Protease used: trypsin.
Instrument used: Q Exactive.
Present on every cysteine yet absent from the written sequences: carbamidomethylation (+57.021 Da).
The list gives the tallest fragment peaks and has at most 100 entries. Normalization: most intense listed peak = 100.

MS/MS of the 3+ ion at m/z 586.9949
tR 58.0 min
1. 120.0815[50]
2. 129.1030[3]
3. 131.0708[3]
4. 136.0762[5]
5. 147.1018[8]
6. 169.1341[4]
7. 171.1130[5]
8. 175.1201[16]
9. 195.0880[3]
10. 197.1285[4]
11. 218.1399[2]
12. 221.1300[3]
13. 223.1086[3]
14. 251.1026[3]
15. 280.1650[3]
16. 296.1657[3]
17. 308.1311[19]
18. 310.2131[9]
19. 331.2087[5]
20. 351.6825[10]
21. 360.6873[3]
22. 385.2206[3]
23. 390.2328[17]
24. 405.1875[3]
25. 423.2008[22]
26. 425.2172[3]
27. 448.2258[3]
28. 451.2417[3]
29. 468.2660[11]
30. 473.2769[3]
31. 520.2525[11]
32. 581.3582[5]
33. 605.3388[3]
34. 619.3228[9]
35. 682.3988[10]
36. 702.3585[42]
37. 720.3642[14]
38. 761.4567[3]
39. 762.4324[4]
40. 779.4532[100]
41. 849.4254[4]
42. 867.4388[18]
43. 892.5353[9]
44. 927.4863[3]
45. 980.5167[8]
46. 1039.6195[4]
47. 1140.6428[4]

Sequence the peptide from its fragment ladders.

Taking the precursor at m/z 586.9949 with its charge of 3+, we get a neutral mass of 1757.963 Da.

y series, read from the C-terminus, beginning at water plus a proton (19.018):
y1 175.1201: +156.1023 = R
y 331.2087: +156.0886 = a gap (could be R, or G + V, in either order)
y 468.2660: +137.0573 = H
y 581.3582: +113.0922 = L/I
y 682.3988: +101.0406 = T
y 779.4532: +97.0544 = P
y 892.5353: +113.0821 = L/I
y 1039.6195: +147.0842 = F
The whole peptide (MH+) lies 719.35 above the last y ion, matching an unassigned stretch

b ions: N-terminus first, starting mass one proton (1.007):
b2 195.0880: +194.0807 = a gap (could be G + H, in either order)
b4 423.2008: +228.1128 = a gap (could be D + L/I, or E + V, or M + P, in either order)
b5 520.2525: +97.0517 = P
b6 619.3228: +99.0703 = V
b7 720.3642: +101.0414 = T
b8 867.4388: +147.0746 = F
b9 980.5167: +113.0779 = L/I

Partial sequence: [gap 194.0807][gap 228.1128]PVTFLPTLH[gap 156.0886]R. I and L are not distinguished.

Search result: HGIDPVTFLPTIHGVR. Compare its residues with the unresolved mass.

- HG: calculated 194.080, observed 194.0807
- ID: calculated 228.111, observed 228.1128
- GV: calculated 156.090, observed 156.0886
Total: 1757.958 Da calculated, 1757.963 Da from the precursor.

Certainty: 0.99
Fragment matches:
* 120.0815 = immonium F
* 169.1341 = internal PV-28
* 171.1130 = internal GI
* 175.1201 = y1
* 195.0880 = b2
* 197.1285 = internal PV
* 331.2087 = y3
* 351.6825 = b7-18^2
* 360.6873 = b7^2
* 390.2328 = y7^2
* 405.1875 = b4-18
* 423.2008 = b4
* 425.2172 = b8-18^2
* 451.2417 = y4-17
* 468.2660 = y4
* 520.2525 = b5
* 581.3582 = y5
* 605.3388 = internal PTIHGV
* 619.3228 = b6
* 682.3988 = y6
* 702.3585 = b7-18
* 720.3642 = b7
* 761.4567 = y7-18
* 762.4324 = y7-17
* 779.4532 = y7
* 849.4254 = b8-18
* 867.4388 = b8
* 892.5353 = y8
* 980.5167 = b9
* 1039.6195 = y9
* 1140.6428 = y10